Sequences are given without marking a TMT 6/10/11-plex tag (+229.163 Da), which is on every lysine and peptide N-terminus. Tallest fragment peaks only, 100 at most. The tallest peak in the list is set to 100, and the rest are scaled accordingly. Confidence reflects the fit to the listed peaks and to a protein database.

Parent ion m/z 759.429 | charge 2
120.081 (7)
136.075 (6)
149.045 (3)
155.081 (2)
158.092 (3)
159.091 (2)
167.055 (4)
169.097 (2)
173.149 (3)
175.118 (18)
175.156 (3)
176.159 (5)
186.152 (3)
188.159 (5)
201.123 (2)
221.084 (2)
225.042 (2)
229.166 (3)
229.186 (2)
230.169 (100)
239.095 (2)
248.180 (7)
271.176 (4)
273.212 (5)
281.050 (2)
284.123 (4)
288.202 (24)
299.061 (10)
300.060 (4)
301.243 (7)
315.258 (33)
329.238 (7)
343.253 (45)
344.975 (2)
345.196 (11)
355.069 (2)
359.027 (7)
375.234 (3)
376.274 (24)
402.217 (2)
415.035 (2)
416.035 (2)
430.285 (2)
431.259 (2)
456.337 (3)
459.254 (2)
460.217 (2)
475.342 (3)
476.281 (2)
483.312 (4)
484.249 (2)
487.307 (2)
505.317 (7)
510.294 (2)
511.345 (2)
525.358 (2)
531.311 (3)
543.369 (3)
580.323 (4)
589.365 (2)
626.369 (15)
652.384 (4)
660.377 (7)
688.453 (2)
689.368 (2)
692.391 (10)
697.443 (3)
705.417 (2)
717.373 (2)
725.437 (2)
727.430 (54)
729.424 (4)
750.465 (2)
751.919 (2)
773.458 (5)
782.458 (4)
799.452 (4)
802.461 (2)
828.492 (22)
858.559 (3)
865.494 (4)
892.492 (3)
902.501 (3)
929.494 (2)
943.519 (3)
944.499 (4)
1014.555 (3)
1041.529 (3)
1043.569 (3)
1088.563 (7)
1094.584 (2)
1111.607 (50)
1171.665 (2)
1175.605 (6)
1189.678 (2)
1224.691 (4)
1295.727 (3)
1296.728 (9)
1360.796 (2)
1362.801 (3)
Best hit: LPADVGM(ox)LTSLR
Certainty: 99%
Alternatives: nothing close
Molecular formula: C63[13C]4H117N16[15N]O20S | Monoisotopic mass: 1516.8486 Da | Matched intensity: 59% | Bond coverage: 10 of 11 | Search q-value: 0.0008 | Protein match: poly(A)-specific ribonuclease (twin, Q8IMX1) | Residues: 89-100 | Organism: Drosophila melanogaster | Neutral mass: 1516.843 Da
Ions assigned:
- 158.092: y1-NH3
- 175.118: y1
- 230.169: tag ion
- 271.176: y2-NH3
- 284.123: PAD internal
- 288.202: y2
- 315.258: a1
- 343.253: b1
- 375.234: y3
- 459.254: y4-NH3
- 476.281: y4
- 511.345: b3
- 589.365: y5
- 626.369: b4
- 697.443: a5
- 725.437: b5
- 727.430: precursor-CH4SO^2
- 729.424: y7-CH4SO
- 782.458: b6
- 828.492: y8-CH4SO
- 865.494: b7-CH4SO
- 892.492: y8
- 929.494: b7
- 943.519: y9-CH4SO
- 1014.555: y10-CH4SO
- 1111.607: y11-CH4SO
- 1175.605: y11

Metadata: Taxon: Drosophila melanogaster. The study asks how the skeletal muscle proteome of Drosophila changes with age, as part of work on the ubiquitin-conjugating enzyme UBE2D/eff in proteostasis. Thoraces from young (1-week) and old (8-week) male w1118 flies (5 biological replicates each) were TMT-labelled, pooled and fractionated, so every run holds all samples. Sample details: run type: fraction series; strain: w1118; material: thorax (skeletal muscle), male; mixed conditions: age 1 week and 8 weeks; fraction: 5. The protein sample was treated with trypsin for digestion. Instrument: Orbitrap Fusion; fragmentation: HCD.